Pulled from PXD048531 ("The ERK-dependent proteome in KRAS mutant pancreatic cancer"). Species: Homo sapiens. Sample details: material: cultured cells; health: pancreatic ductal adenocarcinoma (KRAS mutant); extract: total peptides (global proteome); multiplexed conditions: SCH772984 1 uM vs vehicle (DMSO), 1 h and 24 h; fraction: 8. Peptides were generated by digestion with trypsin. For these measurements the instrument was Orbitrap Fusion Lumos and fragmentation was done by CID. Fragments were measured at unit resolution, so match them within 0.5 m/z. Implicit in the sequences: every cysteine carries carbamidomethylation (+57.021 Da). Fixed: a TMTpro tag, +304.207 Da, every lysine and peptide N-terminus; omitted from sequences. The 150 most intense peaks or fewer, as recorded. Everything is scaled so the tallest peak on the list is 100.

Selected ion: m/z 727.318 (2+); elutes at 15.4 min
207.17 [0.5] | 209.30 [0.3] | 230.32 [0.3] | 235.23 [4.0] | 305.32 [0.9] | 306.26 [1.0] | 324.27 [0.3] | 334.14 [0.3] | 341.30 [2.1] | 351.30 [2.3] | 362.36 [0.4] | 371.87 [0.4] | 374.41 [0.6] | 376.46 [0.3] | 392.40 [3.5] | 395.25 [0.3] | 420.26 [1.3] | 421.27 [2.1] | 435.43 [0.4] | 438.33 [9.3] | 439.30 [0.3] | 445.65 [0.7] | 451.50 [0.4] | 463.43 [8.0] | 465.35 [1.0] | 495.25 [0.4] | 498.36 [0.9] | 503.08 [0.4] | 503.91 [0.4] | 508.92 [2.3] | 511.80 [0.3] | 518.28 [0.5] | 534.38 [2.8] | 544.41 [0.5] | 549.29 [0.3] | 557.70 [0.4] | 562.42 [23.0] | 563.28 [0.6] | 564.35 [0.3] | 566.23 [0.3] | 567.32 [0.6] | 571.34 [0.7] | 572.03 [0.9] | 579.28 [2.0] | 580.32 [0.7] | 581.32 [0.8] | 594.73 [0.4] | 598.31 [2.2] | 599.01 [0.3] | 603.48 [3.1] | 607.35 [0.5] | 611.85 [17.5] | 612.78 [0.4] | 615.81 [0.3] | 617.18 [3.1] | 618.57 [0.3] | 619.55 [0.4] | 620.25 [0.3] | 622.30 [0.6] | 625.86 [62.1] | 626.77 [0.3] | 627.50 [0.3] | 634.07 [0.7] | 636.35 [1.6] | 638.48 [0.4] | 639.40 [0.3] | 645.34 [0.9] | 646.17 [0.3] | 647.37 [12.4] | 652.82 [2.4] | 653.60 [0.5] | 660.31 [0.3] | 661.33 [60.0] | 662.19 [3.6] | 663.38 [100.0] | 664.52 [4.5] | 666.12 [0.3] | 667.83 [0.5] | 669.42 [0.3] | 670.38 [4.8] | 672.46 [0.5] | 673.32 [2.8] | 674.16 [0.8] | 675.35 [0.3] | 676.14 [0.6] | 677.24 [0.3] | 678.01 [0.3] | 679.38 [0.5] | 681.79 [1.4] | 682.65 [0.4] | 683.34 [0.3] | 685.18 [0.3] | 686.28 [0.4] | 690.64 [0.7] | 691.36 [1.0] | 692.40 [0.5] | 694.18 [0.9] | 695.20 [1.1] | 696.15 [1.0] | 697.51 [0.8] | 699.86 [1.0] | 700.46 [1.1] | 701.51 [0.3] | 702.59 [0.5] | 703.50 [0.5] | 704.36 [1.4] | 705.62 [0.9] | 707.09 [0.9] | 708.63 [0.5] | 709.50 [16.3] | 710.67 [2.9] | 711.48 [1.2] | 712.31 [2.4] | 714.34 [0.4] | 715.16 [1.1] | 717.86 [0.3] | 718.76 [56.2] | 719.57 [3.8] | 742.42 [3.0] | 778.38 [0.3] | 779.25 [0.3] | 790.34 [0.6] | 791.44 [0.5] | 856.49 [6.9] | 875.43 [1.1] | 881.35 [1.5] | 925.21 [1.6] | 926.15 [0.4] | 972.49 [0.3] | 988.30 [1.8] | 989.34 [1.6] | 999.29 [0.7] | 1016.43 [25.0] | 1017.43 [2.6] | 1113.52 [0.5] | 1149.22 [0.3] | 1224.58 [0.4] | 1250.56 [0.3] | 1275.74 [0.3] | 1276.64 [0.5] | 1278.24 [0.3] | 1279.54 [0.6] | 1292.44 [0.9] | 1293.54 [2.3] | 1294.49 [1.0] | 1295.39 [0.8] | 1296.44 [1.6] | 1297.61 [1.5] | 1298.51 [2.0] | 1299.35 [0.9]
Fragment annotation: 341.30 y3 +HAN, 438.33 y4 +P, 598.31 y5 +C, 712.31 y6 +N, 579.28 b2 +CN, 742.42 b3 +Y, 856.49 b4 +N, 1016.43 b5 +C, 625.86 b7^2 +PH, 661.33 b8^2 +A, 421.27 y4-NH3, 562.42 b2-NH3, 718.76 precursor-H2O^2, 439.30 y4+i, 563.28 b2-NH3+i, 580.32 b2+i, 1017.43 b5+i
Putative peptide: CNYNCPHAN (prob. 0.99)
Modified residues: only the fixed ones
Calculated mass: 1452.6199 Da
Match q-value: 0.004
From protein: CCN family member 1 (CCN1, O00622)
Protein positions: 355-363
Protein's organism: Homo sapiens